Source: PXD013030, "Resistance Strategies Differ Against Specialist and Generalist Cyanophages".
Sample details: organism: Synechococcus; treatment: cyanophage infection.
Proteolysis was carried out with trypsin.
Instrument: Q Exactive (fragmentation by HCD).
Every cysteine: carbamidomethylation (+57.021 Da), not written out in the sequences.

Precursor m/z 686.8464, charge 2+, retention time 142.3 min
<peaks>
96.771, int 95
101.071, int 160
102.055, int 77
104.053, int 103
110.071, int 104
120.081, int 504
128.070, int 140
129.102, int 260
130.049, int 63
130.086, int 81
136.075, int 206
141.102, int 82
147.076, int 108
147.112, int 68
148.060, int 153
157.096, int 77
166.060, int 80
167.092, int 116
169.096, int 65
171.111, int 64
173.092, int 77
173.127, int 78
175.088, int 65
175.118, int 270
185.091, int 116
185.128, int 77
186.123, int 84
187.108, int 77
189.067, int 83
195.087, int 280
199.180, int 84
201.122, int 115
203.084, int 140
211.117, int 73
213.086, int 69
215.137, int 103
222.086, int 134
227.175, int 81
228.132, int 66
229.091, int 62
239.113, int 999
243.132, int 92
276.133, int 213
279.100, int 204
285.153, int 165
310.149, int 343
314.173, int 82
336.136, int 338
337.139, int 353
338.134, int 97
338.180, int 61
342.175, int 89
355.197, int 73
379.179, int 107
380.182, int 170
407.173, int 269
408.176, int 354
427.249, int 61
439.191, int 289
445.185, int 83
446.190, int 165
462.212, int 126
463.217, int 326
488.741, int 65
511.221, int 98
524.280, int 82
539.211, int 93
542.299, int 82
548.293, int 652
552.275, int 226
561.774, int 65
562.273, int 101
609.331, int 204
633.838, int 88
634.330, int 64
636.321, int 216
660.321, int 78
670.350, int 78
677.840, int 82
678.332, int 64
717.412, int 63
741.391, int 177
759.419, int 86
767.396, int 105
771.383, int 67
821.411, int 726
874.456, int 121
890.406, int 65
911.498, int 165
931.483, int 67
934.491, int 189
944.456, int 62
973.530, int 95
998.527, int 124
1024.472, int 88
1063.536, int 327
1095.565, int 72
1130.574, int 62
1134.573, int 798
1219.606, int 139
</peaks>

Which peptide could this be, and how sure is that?
THAELPDFISSR (prob. 99%)

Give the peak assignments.
b2	239.11
y10	1134.57
y7	821.41
imm F	120.08
b3	310.15
y9	1063.54
DFIS internal	463.22
b4	439.19
y1	175.12
b5	552.28
y11(2+)	636.32
y5	609.33
y8	934.49
imm H	110.07
a5	524.28
parent-H2O(2+)	677.84
imm E	102.06
a2	211.12
parent-NH3(2+)	678.33

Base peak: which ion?
The ion b2 accounts for m/z 239.113: the first 2 residues (TH), charge 1+.

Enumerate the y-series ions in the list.
y1, y5, y7, y8, y9, y10 and y11.

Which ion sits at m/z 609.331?
m/z 609.331 is assigned as y5, that is, the last 5 residues (FISSR), charge 1+.